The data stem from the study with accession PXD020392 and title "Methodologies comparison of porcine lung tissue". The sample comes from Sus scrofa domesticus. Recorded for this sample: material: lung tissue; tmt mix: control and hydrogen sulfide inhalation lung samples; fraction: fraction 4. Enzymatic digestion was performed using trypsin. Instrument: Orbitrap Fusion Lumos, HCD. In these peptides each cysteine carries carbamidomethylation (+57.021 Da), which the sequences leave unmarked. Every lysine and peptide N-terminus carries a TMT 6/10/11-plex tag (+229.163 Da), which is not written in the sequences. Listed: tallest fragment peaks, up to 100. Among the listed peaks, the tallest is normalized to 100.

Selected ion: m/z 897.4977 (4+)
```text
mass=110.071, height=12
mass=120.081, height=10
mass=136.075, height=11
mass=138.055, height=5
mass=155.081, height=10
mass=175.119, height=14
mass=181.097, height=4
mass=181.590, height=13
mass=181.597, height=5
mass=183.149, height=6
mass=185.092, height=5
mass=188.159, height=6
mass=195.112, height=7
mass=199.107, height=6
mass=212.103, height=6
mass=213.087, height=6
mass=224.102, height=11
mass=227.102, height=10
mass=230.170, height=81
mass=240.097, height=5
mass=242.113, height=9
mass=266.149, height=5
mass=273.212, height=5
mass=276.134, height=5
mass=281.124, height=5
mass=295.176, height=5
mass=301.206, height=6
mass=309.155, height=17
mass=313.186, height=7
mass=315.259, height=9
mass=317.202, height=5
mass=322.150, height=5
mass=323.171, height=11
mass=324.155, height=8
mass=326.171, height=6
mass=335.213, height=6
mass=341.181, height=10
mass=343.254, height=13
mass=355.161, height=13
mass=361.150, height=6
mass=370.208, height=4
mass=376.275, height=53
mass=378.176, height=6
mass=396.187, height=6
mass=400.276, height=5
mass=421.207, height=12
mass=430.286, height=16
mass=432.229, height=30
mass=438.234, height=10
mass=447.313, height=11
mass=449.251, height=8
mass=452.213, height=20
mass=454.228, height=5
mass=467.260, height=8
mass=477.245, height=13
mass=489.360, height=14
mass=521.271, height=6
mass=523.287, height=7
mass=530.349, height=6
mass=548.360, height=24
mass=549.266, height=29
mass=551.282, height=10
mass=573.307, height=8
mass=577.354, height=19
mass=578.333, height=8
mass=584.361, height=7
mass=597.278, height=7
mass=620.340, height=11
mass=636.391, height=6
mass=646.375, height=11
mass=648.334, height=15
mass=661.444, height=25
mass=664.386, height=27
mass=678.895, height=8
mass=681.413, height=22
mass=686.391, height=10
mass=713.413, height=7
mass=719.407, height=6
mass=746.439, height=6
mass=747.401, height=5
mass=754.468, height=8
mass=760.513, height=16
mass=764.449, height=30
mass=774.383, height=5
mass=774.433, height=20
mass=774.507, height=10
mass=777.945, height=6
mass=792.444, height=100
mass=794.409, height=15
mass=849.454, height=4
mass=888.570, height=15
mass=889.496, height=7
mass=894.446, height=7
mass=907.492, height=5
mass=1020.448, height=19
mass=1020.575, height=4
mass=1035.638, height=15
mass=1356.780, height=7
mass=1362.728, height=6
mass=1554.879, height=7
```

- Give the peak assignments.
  {"110.07": "imm H", "120.08": "imm F", "212.10": "int. GPG", "224.10": "int. PGS-H2O", "230.17": "tag ion", "242.11": "int. PGS", "309.16": "int. PGPG", "315.26": "a1", "322.15": "int. PSH", "323.17": "int. QPP", "324.16": "int. PPE", "341.18": "int. PGSV", "343.25": "b1", "355.16": "int. PEQ", "376.28": "y1", "396.19": "int. PGPGS", "421.21": "int. PPPE", "430.29": "b2", "438.23": "int. PGSVP", "447.31": "y2", "452.21": "int. PPEQ", "454.23": "int. PEQV", "530.35": "y3-H2O", "548.36": "y3", "549.27": "int. PPPEQ", "551.28": "int. PPEQV", "577.35": "b3", "578.33": "y8-NH3^2+", "597.28": "int. PSHFQ", "636.39": "a4", "646.38": "b4-H2O", "648.33": "int. PPPEQV", "661.44": "y4", "664.39": "b4", "678.90": "y10^2+", "760.51": "y5", "764.45": "a5", "774.43": "b5-H2O", "777.95": "y12^2+", "792.44": "b5", "888.57": "y6", "889.50": "b6", "1035.64": "y7", "1356.78": "y10", "1554.88": "y12"}

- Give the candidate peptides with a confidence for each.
  LSFSQPPPEQVVPGPGSVPTPSHFQVLTAK (confidence 99%)